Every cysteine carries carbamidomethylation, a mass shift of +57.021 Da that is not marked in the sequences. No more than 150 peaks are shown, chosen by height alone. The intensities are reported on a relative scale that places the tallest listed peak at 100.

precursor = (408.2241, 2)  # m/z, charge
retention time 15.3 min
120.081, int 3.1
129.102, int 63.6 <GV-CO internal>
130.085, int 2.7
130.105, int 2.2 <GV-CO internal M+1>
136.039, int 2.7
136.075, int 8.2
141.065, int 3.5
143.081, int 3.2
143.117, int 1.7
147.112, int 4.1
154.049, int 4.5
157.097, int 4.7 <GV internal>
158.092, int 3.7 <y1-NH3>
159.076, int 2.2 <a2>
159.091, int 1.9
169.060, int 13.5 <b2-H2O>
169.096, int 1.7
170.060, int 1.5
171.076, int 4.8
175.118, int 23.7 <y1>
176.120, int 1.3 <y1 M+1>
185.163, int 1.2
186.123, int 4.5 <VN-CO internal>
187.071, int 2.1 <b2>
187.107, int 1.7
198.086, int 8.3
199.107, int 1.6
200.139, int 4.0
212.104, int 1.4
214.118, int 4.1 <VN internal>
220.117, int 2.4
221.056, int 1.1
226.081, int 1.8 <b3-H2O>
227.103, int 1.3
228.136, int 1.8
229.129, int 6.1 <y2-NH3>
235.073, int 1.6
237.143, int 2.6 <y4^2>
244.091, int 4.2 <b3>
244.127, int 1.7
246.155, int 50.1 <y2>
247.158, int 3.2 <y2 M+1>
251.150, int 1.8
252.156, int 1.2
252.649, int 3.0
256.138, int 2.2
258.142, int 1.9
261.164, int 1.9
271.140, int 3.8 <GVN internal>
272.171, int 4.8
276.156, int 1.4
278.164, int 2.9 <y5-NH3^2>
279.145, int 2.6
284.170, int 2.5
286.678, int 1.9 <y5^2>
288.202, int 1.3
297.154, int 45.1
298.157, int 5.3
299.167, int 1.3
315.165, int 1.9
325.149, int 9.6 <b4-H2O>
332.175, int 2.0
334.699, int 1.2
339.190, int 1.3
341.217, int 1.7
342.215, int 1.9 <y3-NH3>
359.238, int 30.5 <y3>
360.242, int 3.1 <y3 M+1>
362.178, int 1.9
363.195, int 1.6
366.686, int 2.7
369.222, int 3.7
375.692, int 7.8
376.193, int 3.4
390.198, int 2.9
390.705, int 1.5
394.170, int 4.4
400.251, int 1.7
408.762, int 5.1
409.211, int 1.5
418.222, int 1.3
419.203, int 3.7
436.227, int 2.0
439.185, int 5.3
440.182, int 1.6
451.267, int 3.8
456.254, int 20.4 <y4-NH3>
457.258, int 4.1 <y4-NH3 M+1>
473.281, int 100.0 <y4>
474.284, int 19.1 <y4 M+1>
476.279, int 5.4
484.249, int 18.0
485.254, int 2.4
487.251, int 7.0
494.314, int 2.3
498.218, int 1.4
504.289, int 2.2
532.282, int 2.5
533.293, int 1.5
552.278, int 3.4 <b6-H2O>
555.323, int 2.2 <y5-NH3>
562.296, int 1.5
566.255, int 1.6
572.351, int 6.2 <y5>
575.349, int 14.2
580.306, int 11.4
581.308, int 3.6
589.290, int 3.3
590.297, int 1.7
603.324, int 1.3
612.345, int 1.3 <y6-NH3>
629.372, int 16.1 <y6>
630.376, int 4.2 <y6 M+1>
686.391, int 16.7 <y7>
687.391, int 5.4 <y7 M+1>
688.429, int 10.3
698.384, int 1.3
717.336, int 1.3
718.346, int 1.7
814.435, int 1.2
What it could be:
1. EGGVNIAR: secure, 99%
Elemental formula: C33H58N12O12 | Bond coverage: 7 of 7 | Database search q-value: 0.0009 | Taxon: Caenorhabditis elegans | Neutral mass: 814.434 Da

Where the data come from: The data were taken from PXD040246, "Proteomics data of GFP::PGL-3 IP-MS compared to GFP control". Biological source: Caenorhabditis elegans. Sample details: material: embryos; treatment: heat stress (26 °C); extract: GFP-Trap immunoprecipitation. Proteolysis was carried out with trypsin. The instrument was Orbitrap Exploris 480, and the fragmentation method was HCD.